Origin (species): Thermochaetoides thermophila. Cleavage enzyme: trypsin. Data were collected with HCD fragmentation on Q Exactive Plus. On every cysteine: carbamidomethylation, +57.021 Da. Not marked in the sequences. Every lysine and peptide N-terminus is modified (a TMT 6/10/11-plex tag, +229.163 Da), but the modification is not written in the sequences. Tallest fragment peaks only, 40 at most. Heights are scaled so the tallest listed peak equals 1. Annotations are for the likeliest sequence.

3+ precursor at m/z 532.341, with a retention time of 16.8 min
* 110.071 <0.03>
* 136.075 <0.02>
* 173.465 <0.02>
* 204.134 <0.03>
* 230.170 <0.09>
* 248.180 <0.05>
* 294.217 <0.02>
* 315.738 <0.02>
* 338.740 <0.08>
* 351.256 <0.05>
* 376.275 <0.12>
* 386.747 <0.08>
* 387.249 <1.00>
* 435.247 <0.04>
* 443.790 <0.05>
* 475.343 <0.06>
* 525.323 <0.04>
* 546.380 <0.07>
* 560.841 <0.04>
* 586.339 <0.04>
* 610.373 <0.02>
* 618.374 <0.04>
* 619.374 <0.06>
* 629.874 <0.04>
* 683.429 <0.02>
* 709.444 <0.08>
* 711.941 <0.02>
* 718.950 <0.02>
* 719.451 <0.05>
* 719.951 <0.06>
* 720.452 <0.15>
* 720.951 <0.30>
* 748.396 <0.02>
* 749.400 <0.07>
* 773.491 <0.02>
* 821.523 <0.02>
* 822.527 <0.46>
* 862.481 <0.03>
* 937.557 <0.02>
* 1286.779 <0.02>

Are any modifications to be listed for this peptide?
Yes, the peptide bears deamidation on N3.

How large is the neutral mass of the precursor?
1594.001 Da [(m/z − 1.00728) × 3].

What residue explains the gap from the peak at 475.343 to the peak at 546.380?
With a residue mass of 71.037, alanine (A) matches the gap of 71.037.

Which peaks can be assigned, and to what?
{"136.075": "imm(Y)", "230.170": "whole tag", "294.217": "b1²⁺", "376.275": "y1", "387.249": "b3²⁺", "443.790": "b4²⁺", "475.343": "y2", "525.323": "b5²⁺", "546.380": "y3", "560.841": "b6²⁺", "610.373": "b7²⁺", "709.444": "y4", "773.491": "b3", "822.527": "y5", "937.557": "y6"}

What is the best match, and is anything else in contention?
KAN(deam)IYAVK [confident, 99%]

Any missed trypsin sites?
missed=1; after K1.